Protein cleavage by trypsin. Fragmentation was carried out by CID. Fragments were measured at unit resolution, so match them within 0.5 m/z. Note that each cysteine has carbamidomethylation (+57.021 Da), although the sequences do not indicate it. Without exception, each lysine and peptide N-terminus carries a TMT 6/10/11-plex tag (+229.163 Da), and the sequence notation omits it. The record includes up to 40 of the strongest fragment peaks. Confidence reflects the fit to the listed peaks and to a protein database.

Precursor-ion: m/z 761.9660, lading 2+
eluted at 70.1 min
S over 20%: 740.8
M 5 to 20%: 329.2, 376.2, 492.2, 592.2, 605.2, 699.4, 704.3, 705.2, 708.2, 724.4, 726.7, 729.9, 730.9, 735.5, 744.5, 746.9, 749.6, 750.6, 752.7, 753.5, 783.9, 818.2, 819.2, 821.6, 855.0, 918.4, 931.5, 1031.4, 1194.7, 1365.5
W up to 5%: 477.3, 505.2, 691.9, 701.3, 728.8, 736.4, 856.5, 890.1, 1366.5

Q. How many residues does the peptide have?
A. Length: 9 residues.

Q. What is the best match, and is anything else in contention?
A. VYLVNLSEK (almost certain)

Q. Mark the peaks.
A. {"b1": 329.2, "y1": 376.2, "b2": 492.2, "y2": 505.2, "y3": 592.2, "b3": 605.2, "b4": 704.3, "b4 M+1": 705.2, "p-18^2+": 752.7, "b5": 818.2, "y5": 819.2, "y6": 918.4, "b6": 931.5, "y7": 1031.4, "y8": 1194.7}

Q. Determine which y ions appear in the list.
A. y1, y2, y3, y5, y6, y7 and y8.